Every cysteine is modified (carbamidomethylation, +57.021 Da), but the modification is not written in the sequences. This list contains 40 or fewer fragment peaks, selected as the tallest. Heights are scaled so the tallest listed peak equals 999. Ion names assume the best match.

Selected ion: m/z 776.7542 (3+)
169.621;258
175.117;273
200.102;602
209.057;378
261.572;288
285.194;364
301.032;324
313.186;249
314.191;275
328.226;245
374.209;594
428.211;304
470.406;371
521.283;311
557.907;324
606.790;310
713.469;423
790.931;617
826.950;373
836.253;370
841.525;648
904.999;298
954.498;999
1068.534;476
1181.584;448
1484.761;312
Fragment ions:
m/z 841.525: y8
m/z 790.931: y14^2+
m/z 200.102: b3
m/z 713.469: y7
m/z 285.194: a4
m/z 521.283: b6
m/z 606.790: b13^2+
m/z 175.117: y1
m/z 313.186: b4
Candidate: AGAIAHGVAPHDDFKQGLALALR [probable]
PTMs: none
Theoretical neutral mass: 2327.2498 Da
Organism: Nitrospira moscoviensis
Neutral mass: 2327.241 Da
Residues whose order the peaks leave open: A1-A3, A5-H6, G7-A9, P10-D13, F14-K15, G17-L22

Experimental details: The sample material stems from Nitrospira moscoviensis. Recorded for this sample: run type: fraction series; strain: M-1; genome: NZ_CP011801.1; material: cells; medium: NOB mineral salts medium with nitrite; setting: membrane bioreactor, steady state; extract: soluble protein fraction, high pH reversed-phase fractionated; fraction: high pH fraction 7. Digested with trypsin. The instrument used was Q Exactive.